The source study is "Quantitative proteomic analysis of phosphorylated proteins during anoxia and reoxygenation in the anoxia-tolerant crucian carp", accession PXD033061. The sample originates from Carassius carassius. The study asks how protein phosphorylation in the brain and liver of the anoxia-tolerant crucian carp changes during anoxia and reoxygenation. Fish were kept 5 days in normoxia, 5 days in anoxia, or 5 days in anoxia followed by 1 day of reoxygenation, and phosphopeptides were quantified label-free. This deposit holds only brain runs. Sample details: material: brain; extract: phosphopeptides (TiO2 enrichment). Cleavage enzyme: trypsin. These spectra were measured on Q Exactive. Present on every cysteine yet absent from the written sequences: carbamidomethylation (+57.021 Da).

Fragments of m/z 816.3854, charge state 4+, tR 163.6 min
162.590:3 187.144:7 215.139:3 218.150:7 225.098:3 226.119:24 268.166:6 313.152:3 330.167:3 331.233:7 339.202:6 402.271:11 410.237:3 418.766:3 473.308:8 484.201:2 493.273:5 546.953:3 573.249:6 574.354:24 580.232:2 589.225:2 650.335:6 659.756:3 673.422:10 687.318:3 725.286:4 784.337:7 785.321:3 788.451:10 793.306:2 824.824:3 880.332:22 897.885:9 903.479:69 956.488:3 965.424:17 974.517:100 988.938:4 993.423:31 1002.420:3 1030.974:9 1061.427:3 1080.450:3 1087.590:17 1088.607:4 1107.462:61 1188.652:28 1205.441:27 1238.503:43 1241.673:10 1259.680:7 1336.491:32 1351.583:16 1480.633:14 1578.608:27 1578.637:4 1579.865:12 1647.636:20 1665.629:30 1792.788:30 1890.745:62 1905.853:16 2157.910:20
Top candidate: HSHMSS[Phospho]SGSINMLESPQLATLADDVTAALAK
Certainty: 0.35
Not ruled out: HSHMSSS[Phospho]GSINMLESPQLATLADDVTAALAK, probability 0.30; HSHMSSSGS[Phospho]INMLESPQLATLADDVTAALAK, probability 0.30; HSHMS[Phospho]SSGSINMLESPQLATLADDVTAALAK, probability 0.05
Ions assigned, taking the likeliest candidate: 974.52 -> y(10), 903.48 -> y(9), 1890.75 -> b(17), 1107.46 -> b(11)-H3PO4, 1238.50 -> b(12)-H3PO4, 1336.49 -> b(12), 993.42 -> b(10)-H3PO4, 1665.63 -> b(15), 1792.79 -> b(17)-H3PO4, 1188.65 -> y(12), 1578.61 -> b(14), 1205.44 -> b(11), 226.12 -> PQ internal, 574.35 -> y(6), 880.33 -> b(9)-H3PO4, 1647.64 -> b(15)-H2O, 2157.91 -> b(20)-H2O, 1087.59 -> y(11), 1351.58 -> b(13)-H3PO4, 1905.85 -> b(18)-H3PO4, 1480.63 -> b(14)-H3PO4, 1579.87 -> y(16)-H2O, 402.27 -> y(4), 788.45 -> y(8), 1241.67 -> y(13)-H2O, 673.42 -> y(7), 473.31 -> y(5), 218.15 -> y(2), 1259.68 -> y(13), 784.34 -> b(15)-H3PO4++, 331.23 -> y(3), 187.14 -> TL-CO internal, 339.20 -> PQL internal, 725.29 -> b(13)++, 988.94 -> b(19)-H3PO4++, 1002.42 -> b(18)++, 313.15 -> SPQ internal, 410.24 -> PQLA internal, 330.17 -> LES internal, 215.14 -> TL internal, 225.10 -> b(2), 580.23 -> b(5), 793.31 -> b(8)-H3PO4